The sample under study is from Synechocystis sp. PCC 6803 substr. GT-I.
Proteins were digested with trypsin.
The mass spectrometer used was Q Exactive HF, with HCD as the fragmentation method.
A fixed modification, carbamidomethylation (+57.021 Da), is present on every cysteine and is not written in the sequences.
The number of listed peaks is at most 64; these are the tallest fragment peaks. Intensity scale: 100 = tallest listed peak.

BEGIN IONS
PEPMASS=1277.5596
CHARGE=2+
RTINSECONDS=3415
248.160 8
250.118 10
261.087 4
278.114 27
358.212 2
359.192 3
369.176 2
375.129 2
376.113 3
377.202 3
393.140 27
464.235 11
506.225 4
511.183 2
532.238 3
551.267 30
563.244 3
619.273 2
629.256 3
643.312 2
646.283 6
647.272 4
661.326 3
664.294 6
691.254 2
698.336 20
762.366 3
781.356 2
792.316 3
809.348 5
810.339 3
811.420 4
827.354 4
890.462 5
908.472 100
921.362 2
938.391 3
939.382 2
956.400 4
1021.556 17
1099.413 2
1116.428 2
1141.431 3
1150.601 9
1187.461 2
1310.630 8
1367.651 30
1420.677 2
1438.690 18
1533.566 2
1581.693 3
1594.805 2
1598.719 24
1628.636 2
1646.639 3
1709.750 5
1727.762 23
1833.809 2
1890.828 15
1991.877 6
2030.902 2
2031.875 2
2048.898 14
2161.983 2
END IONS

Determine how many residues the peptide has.
Peptide length = 22 residues.

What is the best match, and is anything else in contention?
  NYDLGTYECAGCELPLFSSETK - 99%

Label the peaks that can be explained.
248.160 y2+
250.118 a2+
261.087 b2-NH3+
278.114 b2+
358.212 int PLF
359.192 y3-H2O+
375.129 b3-H2O+
376.113 b3-NH3+
377.202 y3+
393.140 b3+
464.235 y4+
506.225 b4+
551.267 y5+
563.244 b5+
646.283 b6-H2O+
647.272 b6-NH3+
664.294 b6+
698.336 y6+
809.348 b7-H2O+
811.420 y7+
827.354 b7+
890.462 y8-H2O+
908.472 y8+
938.391 b8-H2O+
939.382 b8-NH3+
956.400 b8+
1021.556 y9+
1099.413 b9-NH3+
1116.428 b9+
1150.601 y10+
1187.461 b10+
1310.630 y11+
1367.651 y12+
1420.677 y13-H2O+
1438.690 y13+
1533.566 b13+
1581.693 y14-NH3+
1598.719 y14+
1628.636 b14-H2O+
1646.639 b14+
1709.750 y15-H2O+
1727.762 y15+
1890.828 y16+
1991.877 y17+
2031.875 y18-NH3+
2048.898 y18+
2161.983 y19+